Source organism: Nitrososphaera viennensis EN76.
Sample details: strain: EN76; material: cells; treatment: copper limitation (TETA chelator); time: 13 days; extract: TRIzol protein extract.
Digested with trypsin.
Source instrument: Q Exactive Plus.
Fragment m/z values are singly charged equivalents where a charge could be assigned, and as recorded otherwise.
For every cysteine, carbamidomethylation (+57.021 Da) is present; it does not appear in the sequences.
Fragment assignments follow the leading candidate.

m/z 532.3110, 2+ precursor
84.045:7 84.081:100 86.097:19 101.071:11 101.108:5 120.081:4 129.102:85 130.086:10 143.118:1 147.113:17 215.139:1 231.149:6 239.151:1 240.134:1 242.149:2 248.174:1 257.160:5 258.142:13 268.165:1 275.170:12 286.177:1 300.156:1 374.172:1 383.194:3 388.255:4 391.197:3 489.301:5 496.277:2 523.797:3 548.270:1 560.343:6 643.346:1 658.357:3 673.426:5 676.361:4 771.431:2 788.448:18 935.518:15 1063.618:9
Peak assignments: y1 at 147.113 | y2 at 275.170 | y3 at 388.255 | y4 at 489.301 | y5 at 560.343 | y6 at 673.426 | y7 at 788.448 | y8 at 935.518 | b3 at 391.197 | b6 at 676.361 | y1-H2O at 129.102 | y1-NH3 at 130.086 | y2-H2O at 257.160 | y2-NH3 at 258.142 | b3-NH3 at 374.172 | b6-H2O at 658.357 | b7-H2O at 771.431 | a1 at 101.108 | a2 at 248.174 | precursor-NH3++ at 523.797 | precursor at 1063.618 | internal IAT-H2O at 268.165 | internal IAT at 286.177 | internal DIA at 300.156 | Q-NH3 immonium at 84.045 | K-NH3 immonium at 84.081 | L/I immonium at 86.097 | Q immonium at 101.071 | F immonium at 120.081
Putative peptide: KFDIATLQK [99%]
Modifications: none
Mass error: +0.1 ppm
From protein: 3-demethylubiquinone-9 3-methyltransferase (NVIE_028870, A0A060HVT4)
Protein positions: 146-154
Neutral mass: 1062.607 Da
Order taken from the database: none